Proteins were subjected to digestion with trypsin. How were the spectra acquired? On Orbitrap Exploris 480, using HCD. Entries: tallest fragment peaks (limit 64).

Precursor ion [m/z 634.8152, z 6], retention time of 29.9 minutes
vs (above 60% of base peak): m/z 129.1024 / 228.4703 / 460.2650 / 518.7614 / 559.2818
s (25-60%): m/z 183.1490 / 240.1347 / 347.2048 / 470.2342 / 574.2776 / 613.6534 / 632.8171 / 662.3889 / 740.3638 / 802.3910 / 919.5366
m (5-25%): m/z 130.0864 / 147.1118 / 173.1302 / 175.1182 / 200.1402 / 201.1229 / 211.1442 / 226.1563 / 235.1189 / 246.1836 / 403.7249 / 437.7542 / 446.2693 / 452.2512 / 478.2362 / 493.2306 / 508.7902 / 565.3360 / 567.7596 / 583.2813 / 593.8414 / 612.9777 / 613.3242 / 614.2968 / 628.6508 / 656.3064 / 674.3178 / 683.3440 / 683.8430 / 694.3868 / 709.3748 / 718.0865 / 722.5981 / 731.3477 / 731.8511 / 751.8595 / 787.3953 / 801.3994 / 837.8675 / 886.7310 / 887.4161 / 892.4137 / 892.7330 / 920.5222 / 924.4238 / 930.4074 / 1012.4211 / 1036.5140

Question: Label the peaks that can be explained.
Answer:
y1 +R: 175.1182
y3 +AT: 347.2048
y5 +PD: 559.2818
y6 +D: 674.3178
y7 +K: 802.3910
y8²⁺ +H: 470.2342
y9 +P: 1036.5140
y9²⁺: 518.7614
y10²⁺ +E: 583.2813
y11²⁺ +V: 632.8171
y12²⁺ +T: 683.3440
y13²⁺ +N: 740.3638
y24³⁺: 892.4137
b6: 709.3748
b7²⁺ +P: 403.7249
b8 +L: 919.5366
b8²⁺: 460.2650
b9²⁺ +P: 508.7902
b10²⁺ +L: 565.3360
b11²⁺ +G: 593.8414
y6-H2O: 656.3064
y10-H2O²⁺: 574.2776
y13-H2O²⁺: 731.3477
y13-NH3²⁺: 731.8511
b2-H2O: 240.1347
internal TV-CO: 173.1302
internal PL-CO: 183.1490
internal TV: 201.1229
internal PL: 211.1442
internal PK: 226.1563
internal PH: 235.1189
internal EPKP: 452.2512
internal PHKD: 478.2362
internal PKPEPL: 662.3889
y12²⁺ iso1: 683.8430

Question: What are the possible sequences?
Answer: KEPKPEPLPLGSQQEHEQSGQNTVEPHKDPDATR (99%)